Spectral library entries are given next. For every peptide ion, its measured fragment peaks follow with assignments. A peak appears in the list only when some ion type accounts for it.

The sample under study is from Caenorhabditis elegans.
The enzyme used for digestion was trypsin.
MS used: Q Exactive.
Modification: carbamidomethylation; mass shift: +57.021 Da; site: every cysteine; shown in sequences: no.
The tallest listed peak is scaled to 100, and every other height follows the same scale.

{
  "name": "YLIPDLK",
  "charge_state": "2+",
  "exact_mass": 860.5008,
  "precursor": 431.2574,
  "x": [86.097, 129.102, 136.076, 147.113, 213.087, 242.186, 249.159, 260.197, 277.154, 326.171, 375.224, 439.254, 454.266, 472.276, 567.350, 585.360, 698.445],
  "abundance": [100, 12, 80, 13, 11, 4, 59, 35, 31, 12, 4, 4, 2, 32, 3, 20, 5],
  "ann": ["imm. L/I", "y1-H2O", "imm. Y", "y1", "int PD", "y2-H2O", "a2", "y2", "b2", "int IPD", "y3", "int LIPD", "y4-H2O", "y4", "y5-H2O", "y5", "y6"]
}
Certainty: 0.99

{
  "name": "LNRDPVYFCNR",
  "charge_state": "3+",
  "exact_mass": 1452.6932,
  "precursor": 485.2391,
  "x": [120.081, 136.076, 175.119, 228.133, 250.134, 272.136, 289.161, 298.662, 449.192, 499.260, 667.388, 670.806, 695.380, 759.323],
  "abundance": [39, 90, 21, 14, 25, 5, 5, 21, 51, 34, 25, 12, 36, 100],
  "ann": ["imm. F", "imm. Y", "y1", "b2", "b4++", "y2-NH3", "y2", "b5++", "y3", "b4", "a6", "y10++", "b6", "y5"]
}
Certainty: 0.99

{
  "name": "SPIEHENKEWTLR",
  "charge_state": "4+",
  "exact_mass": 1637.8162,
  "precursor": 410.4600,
  "x": [157.097, 175.119, 183.149, 211.144, 215.139, 243.134, 249.098, 267.108, 271.177, 279.656, 288.203, 340.187, 380.192, 388.703, 404.877, 485.585, 517.938, 529.275, 538.277, 575.330, 597.808, 606.811, 662.329, 671.327, 687.343, 704.377, 727.872, 946.512, 1075.552],
  "abundance": [22, 29, 36, 12, 15, 4, 12, 21, 4, 6, 26, 4, 10, 100, 29, 28, 23, 12, 6, 63, 10, 38, 21, 20, 3, 33, 18, 12, 12],
  "ann": ["a2", "y1", "int PI-CO", "int PI", "int TL", "int IE", "int EH-H2O", "int EH", "y2-NH3", "y4-NH3++", "y2", "int PIE", "int IEH", "y12++++", "y9+++", "y11+++", "y12+++", "y8-H2O++", "y8++", "y4", "y9-H2O++", "y9++", "y10-H2O++", "y10++", "y5-NH3", "y5", "y11++", "y7", "y8"]
}
Certainty: 0.99